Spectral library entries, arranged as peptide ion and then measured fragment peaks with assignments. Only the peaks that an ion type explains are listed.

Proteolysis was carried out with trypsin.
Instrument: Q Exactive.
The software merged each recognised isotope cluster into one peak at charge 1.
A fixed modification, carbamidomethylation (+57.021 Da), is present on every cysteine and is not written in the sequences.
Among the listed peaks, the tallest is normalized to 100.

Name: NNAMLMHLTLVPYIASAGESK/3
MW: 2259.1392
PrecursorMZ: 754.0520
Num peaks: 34
102.055 5 immonium E
110.071 29 immonium H
129.102 30 y1-18
130.086 7 y1-17
136.075 44 immonium Y
141.065 5 AS-18 internal
147.112 22 y1
157.133 7 IA-28 internal
159.076 13 AS internal
185.128 7 IA internal
186.087 4 NA internal
197.128 7 VP internal
212.066 17 b2-17
215.139 7 LT internal
216.135 5 y2-18
229.093 28 b2
233.128 62 PY-28 internal
234.146 19 y2
251.149 6 HL internal
261.123 57 PY internal
300.130 21 b3
374.206 14 PYI internal
420.209 16 y4
445.242 6 PYIA internal
491.243 12 y5
578.276 41 y6
649.314 64 y7
762.398 50 y8
812.356 11 b7
1008.465 23 b9-18
1022.513 100 y10
1026.472 14 b9
1121.551 17 b10-18
1139.555 10 b10
Assignment confidence: 0.99